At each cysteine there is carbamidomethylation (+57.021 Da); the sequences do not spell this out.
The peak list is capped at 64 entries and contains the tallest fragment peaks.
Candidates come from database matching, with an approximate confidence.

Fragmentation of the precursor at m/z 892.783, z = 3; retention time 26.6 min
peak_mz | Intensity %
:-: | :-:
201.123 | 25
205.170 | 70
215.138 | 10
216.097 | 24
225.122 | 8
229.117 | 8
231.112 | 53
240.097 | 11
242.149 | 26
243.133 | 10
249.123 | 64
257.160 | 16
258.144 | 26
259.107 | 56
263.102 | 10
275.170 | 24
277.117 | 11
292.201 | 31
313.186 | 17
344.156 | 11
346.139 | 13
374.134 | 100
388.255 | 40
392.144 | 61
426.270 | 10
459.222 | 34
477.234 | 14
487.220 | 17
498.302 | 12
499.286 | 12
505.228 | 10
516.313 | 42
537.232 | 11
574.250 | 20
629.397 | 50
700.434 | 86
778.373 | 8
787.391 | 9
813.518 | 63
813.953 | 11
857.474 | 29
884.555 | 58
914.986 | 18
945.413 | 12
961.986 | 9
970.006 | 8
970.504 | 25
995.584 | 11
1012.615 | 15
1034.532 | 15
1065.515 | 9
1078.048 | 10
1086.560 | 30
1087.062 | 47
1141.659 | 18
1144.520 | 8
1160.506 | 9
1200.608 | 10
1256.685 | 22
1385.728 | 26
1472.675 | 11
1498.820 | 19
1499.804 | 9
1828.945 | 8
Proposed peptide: EFDISQQN(deam)SKIEDEQALALQLQK, 0.95
PTMs: deamidation on N8
Molecular formula: C115H186N30O43
Calculated monoisotopic mass: 2675.3290 Da
Explained intensity: 83%
Bonds covered: 18 of 22
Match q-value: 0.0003
Matched peaks:
int. IS	201.123
int. IE-28	215.138
int. SQ	216.097
int. IE-18	225.122
int. DI	229.117
int. LQ	242.149
int. IE	243.133
a(2)	249.123
y(2)-18	257.160
y(2)-17	258.144
b(2)-18	259.107
int. FD	263.102
y(2)	275.170
b(2)	277.117
int. QAL	313.186
int. SQQ	344.156
b(3)-18	374.134
y(3)	388.255
b(3)	392.144
int. LALQ	426.270
int. QN(deam)SK	459.222
a(4)	477.234
b(4)-18	487.220
y(9)-17^2+	498.302
y(4)-17	499.286
b(4)	505.228
y(4)	516.313
b(5)-18	574.250
y(5)	629.397
y(6)	700.434
y(7)	813.518
y(14)^2+	813.953
y(15)^2+	857.474
y(8)	884.555
y(16)^2+	914.986
y(17)-18^2+	970.006
y(17)-17^2+	970.504
y(9)-17	995.584
y(9)	1012.615
y(18)-17^2+	1034.532
y(19)-17^2+	1078.048
y(19)^2+	1086.560
y(19)^2+ isotope	1087.062
y(10)	1141.659
y(21)^2+	1200.608
y(11)	1256.685
y(12)	1385.728
y(13)	1498.820
y(16)	1828.945

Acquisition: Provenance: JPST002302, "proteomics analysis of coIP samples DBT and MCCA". This one is from Mus musculus. The sample: treatment: anti-MCCA antibody pull-down. Peptides were produced with trypsin as the protease. Spectra from Q Exactive, fragmentation method HCD.